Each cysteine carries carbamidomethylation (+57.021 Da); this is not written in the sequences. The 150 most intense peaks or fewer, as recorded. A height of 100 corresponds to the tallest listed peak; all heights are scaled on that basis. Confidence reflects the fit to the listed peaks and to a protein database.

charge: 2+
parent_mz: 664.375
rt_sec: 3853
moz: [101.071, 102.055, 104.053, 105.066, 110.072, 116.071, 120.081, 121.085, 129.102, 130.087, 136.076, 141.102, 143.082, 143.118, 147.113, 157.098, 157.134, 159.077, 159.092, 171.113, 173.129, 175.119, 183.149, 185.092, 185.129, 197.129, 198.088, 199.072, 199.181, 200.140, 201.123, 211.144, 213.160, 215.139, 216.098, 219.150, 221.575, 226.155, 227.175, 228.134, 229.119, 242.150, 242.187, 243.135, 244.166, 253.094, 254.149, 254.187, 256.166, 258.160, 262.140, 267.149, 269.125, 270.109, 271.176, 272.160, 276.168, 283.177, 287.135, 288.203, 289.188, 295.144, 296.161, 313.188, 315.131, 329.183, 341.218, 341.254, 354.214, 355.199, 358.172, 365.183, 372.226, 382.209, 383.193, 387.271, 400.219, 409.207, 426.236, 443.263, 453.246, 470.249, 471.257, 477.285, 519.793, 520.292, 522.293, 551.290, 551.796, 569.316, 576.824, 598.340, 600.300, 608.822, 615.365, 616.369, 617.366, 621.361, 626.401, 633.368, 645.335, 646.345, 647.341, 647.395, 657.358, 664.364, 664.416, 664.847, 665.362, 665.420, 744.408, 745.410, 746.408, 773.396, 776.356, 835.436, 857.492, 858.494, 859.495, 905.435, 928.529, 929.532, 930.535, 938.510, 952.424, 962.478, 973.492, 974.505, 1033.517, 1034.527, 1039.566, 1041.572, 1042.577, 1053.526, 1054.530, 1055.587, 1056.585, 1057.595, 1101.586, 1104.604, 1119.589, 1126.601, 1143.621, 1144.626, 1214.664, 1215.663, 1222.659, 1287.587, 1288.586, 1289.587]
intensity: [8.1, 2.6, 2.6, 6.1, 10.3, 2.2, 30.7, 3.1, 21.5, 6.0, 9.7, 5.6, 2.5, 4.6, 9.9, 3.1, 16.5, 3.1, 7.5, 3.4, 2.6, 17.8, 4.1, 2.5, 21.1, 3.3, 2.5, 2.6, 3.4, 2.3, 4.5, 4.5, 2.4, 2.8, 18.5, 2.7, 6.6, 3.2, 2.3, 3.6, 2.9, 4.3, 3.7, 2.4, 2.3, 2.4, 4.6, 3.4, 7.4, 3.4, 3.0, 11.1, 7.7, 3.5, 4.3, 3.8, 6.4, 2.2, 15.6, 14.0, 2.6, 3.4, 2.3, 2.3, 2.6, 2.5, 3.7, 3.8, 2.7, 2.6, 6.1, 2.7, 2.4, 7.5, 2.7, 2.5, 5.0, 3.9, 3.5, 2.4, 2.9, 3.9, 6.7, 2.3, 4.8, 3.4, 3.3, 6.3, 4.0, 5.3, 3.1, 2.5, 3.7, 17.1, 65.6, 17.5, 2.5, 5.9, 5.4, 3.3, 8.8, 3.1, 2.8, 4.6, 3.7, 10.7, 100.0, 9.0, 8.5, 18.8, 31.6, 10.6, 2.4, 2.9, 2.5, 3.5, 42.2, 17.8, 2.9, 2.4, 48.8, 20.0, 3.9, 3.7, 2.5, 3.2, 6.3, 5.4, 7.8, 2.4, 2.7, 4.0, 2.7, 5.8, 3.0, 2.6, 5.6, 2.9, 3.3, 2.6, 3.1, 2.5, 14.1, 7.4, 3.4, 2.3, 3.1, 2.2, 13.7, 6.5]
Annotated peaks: 175.119 y1, 288.203 y2, 387.271 y3, 615.365 y5, 744.408 y6, 857.492 y7, 928.529 y8, 1056.585 y9, 1143.621 y10, 1214.664 y11, 185.129 b2, 272.160 b3, 400.219 b4, 471.257 b5, 271.176 y2-NH3, 598.340 y5-NH3, 1039.566 y9-NH3, 519.793 y9-H2O^2+, 1126.601 y10-NH3, 254.149 b3-H2O, 382.209 b4-H2O, 383.193 b4-NH3, 453.246 b5-H2O, 157.134 a2, 244.166 a3, 372.226 a4, 443.263 a5, 159.077 internal-AS, 198.088 internal-SQ-H2O, 213.160 internal-VL, 215.139 internal-LE-CO, 216.098 internal-SQ, 243.135 internal-LE, 269.125 internal-ASQ-H2O, 287.135 internal-ASQ, 313.188 internal-QAL, 358.172 internal-ASQA, 101.071 imm Q, 102.055 imm E, 104.053 imm M, 520.292 y9-H2O^2+ isotope, 616.369 y5 isotope, 745.410 y6 isotope, 746.408 y6 2nd isotope, 858.494 y7 isotope, 859.495 y7 2nd isotope, 929.532 y8 isotope, 930.535 y8 2nd isotope, 1057.595 y9 isotope, 1144.626 y10 isotope, 1215.663 y11 isotope
Ranked matches:
#1 LASQALEPMVLR 0.99
Elemental formula: C58H102N16O17S; Theoretical neutral mass: 1326.7330 Da; Bonds covered: 10 of 11; Protein match: WD repeat and FYVE domain-containing protein 3 (WDFY3, Q8IZQ1); Protein positions: 930-941; Organism: Homo sapiens

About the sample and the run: Organism: Homo sapiens. Sample details: material: bladder tissue; method: LC-MS/MS, Q Exactive HF. Protein digestion was performed with trypsin. The technique used to fragment the peptides was HCD.